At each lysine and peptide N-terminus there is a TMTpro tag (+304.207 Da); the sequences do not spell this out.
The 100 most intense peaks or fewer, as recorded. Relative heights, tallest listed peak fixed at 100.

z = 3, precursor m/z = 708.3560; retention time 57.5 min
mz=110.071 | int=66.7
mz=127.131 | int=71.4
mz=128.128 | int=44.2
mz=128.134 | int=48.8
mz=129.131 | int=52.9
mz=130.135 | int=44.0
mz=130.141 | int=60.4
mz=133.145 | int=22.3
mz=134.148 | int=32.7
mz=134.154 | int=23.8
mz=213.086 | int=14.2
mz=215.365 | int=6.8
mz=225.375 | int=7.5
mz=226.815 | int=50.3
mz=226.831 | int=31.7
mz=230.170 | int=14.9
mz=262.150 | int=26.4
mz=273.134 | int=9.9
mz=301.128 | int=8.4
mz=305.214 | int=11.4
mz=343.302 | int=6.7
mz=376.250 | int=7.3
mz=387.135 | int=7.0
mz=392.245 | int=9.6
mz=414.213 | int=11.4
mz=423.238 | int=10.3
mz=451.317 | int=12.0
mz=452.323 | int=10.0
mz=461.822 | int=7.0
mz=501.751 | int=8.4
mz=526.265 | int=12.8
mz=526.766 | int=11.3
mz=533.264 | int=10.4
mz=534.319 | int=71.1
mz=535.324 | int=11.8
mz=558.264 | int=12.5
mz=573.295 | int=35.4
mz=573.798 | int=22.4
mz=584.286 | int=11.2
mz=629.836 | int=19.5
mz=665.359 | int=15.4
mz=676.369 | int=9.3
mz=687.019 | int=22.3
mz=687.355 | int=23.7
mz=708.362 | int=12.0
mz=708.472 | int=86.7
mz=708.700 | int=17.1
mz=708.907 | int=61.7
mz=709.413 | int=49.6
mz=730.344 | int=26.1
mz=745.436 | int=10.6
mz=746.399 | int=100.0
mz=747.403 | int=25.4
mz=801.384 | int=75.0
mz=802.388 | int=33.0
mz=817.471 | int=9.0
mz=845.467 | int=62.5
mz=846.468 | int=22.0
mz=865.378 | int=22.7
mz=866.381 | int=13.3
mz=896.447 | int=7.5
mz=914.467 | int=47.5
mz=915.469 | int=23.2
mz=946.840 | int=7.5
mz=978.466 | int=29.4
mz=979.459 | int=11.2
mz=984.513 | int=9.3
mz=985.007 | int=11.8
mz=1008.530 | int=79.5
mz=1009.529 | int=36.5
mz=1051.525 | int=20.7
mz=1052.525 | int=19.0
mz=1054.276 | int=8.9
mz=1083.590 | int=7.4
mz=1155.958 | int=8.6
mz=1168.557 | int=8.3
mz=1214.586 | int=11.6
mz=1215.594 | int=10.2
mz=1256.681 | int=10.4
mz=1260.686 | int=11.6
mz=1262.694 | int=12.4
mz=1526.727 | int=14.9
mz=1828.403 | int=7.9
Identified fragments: imm(H) (110.071); tag reporter (127.131); tag reporter (128.128); tag reporter (128.134); tag reporter (129.131); tag reporter (130.135); tag reporter (130.141); tag reporter (133.145); tag reporter (134.148); tag reporter (134.154); PD internal (213.086); y2 (262.150); YH-28 internal (273.134); YH internal (301.128); intact tag (305.214); b1 (392.245); YHL internal (414.213); y10-64^2+ (526.265); y10-64^2+ isotope (526.766); y5 (533.264); b3 (534.319); b3 isotope (535.324); y10^2+ (558.264); b8^2+ (573.295); b8^2+ isotope (573.798); b9^2+ (629.836); b10^2+ (665.359); prec-64^3+ (687.019); prec-64^3+ isotope (687.355); y7-64 (730.344); b5 (746.399); b5 isotope (747.403); y8-64 (801.384); y8-64 isotope (802.388); a6 (817.471); b6 (845.467); b6 isotope (846.468); y8 (865.378); y8 isotope (866.381); y9-64 (914.467); y9-64 isotope (915.469); y9 (978.466); b7 (1008.530); b7 isotope (1009.529); y10-64 (1051.525); y10-64 isotope (1052.525); y11-64 (1214.586); y11-64 isotope (1215.594)
What it could be:
* SAAPDVYHLANM[Oxidation]AAESR - secure, 99%
Elemental formula: C84[13C]7H144N24[15N]2O30S; Intensity explained: 72%; Cleavages seen: 10 of 16; Observed mass: 2122.046 Da

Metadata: Proteins were digested with trypsin. Which instrument? Orbitrap Fusion Lumos.